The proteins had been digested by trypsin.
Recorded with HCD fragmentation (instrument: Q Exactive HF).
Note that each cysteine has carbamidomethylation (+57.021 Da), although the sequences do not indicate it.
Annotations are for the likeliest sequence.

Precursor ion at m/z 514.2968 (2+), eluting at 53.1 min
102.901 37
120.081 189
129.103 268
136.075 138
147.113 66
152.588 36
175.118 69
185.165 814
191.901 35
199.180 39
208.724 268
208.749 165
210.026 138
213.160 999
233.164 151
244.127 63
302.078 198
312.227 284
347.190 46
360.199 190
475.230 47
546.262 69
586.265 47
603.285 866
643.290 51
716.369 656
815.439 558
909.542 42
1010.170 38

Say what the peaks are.
175.118 [y1], 185.165 [a2], 213.160 [b2], 312.227 [b3], 360.199 [y3], 475.230 [y4], 546.262 [y5], 603.285 [y6], 716.369 [y7], 815.439 [y8]

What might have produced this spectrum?
VLVIGADNAR - confident, 99%

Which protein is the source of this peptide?
Hydroxymethylglutaryl-CoA synthase (BSQ49_04555, A0A3Q8CLQ2, Liquorilactobacillus hordei), residues 133 to 142.

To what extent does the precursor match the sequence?
The calculated m/z is 514.2984, so the error is -3.1 ppm.

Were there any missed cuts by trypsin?
Zero missed sites.